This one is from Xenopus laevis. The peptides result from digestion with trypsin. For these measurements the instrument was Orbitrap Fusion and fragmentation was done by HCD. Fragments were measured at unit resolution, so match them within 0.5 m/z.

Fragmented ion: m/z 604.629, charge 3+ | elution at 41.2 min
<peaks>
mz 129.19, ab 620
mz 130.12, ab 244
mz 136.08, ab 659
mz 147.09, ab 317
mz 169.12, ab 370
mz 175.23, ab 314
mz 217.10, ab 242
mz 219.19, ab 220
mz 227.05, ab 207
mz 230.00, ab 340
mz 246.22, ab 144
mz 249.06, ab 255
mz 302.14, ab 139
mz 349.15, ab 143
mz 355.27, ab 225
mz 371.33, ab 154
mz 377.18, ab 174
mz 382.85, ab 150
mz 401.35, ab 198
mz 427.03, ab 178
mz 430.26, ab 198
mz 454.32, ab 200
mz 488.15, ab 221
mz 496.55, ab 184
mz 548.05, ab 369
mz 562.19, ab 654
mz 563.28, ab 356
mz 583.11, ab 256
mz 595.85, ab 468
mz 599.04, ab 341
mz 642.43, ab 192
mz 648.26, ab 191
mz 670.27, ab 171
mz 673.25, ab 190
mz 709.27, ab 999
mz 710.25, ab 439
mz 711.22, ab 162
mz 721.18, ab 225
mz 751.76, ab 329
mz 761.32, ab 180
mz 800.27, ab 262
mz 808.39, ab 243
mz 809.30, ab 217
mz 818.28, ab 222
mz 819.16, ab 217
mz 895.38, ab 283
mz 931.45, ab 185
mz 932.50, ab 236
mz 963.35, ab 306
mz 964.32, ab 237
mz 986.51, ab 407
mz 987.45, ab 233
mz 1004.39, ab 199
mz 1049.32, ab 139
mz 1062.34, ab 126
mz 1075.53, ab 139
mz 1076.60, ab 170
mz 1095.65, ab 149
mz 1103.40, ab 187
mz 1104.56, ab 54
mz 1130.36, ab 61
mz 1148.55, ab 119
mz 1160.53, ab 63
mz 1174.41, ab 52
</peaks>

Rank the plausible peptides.
- EDRTGTGTVSVFGMQAR, 0.98

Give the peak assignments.
175.23	y1
217.10	a2
227.05	b2-H2O
246.22	y2
355.27	y6^2
488.15	y4-NH3
548.05	y10^2
562.19	y5
709.27	y6
710.25	y6+i
800.27	b8-H2O
808.39	y7
818.28	b8
895.38	y8
1004.39	b10
1095.65	y10
1103.40	b11
1104.56	b11+i

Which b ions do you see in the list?
b8, b10 and b11.

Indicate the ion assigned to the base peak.
m/z 709.27 is labelled y6, which refers to the last 6 residues (FGMQAR), charge 1+.

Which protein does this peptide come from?
Thymidylate synthase (tyms.L, A1L2V6), residues 44 to 60.

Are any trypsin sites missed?
The sequence shows 1: after R3.